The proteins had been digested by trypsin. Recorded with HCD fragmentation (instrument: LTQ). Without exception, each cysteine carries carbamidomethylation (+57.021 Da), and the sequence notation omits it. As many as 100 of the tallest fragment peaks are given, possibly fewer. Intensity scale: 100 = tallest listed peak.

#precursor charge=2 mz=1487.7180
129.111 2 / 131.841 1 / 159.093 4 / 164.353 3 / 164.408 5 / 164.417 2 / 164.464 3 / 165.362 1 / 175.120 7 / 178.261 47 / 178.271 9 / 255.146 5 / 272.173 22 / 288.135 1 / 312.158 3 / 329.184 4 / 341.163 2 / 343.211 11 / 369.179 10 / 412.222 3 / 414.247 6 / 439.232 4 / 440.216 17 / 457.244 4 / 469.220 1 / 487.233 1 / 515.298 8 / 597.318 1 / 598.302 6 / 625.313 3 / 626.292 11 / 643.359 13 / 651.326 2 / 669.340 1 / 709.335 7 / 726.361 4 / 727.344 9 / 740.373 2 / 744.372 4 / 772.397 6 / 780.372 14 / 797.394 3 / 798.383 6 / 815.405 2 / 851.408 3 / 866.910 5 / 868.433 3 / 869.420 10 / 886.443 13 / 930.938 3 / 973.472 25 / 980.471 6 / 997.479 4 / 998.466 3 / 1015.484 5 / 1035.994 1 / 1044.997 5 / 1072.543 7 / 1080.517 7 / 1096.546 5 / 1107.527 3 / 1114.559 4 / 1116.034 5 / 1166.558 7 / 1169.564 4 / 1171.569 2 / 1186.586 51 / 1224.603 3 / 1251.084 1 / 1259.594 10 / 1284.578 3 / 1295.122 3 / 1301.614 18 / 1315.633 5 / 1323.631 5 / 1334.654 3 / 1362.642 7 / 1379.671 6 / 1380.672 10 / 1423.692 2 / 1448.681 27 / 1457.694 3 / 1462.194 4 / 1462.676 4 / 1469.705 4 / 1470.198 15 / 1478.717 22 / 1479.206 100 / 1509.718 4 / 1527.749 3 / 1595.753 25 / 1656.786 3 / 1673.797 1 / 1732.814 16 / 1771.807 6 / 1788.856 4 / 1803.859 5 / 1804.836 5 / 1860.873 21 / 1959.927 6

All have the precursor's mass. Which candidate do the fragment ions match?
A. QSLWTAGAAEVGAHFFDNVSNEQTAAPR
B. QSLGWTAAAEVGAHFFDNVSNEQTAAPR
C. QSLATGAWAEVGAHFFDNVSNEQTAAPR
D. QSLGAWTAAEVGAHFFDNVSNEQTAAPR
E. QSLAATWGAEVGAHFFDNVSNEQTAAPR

QSLGAWTAAEVGAHFFDNVSNEQTAAPR, option D. A count of matched b and y ions gives 37 for A, 38 for B, 35 for C, 40 for D and 35 for E.

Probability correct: 99%
Marked peaks: 159.093 is W immonium; 175.120 is y1; 255.146 is y2-NH3; 272.173 is y2; 288.135 is internal WT; 312.158 is b3-NH3; 329.184 is b3; 343.211 is y3; 369.179 is b4-NH3; 414.247 is y4; 439.232 is b5-H2O; 440.216 is b5-NH3; 457.244 is b5; 515.298 is y5; 625.313 is b6-H2O; 626.292 is b6-NH3; 643.359 is y6; 726.361 is b7-H2O; 727.344 is b7-NH3; 744.372 is b7; 772.397 is y7; 797.394 is b8-H2O; 798.383 is y14(2+); 815.405 is b8; 866.910 is y15(2+); 868.433 is b9-H2O; 869.420 is b9-NH3; 886.443 is b9; 930.938 is y17(2+); 973.472 is y9; 980.471 is y18(2+); 997.479 is b10-H2O; 998.466 is b10-NH3; 1015.484 is b10; 1035.994 is b20-H2O(2+); 1044.997 is b20(2+); 1072.543 is y10; 1080.517 is y20(2+); 1096.546 is b11-H2O; 1107.527 is y21-NH3(2+); 1114.559 is b11; 1116.034 is y21(2+); 1166.558 is b22(2+); 1169.564 is y11-NH3; 1171.569 is b12; 1186.586 is y11; 1224.603 is b13-H2O; 1251.084 is y23-NH3(2+); 1259.594 is y23(2+); 1284.578 is y12-NH3; 1295.122 is y24(2+); 1301.614 is y12; 1323.631 is y25(2+); 1362.642 is b14-NH3; 1379.671 is b14; 1380.672 is b14 isotope; 1423.692 is y27(2+); 1448.681 is y13; 1478.717 is p-H2O(2+); 1479.206 is p-NH3(2+); 1509.718 is b15-NH3; 1595.753 is y14; 1656.786 is b16-NH3; 1673.797 is b16; 1732.814 is y15; 1771.807 is b17-NH3; 1788.856 is b17; 1803.859 is y16; 1860.873 is y17; 1959.927 is y18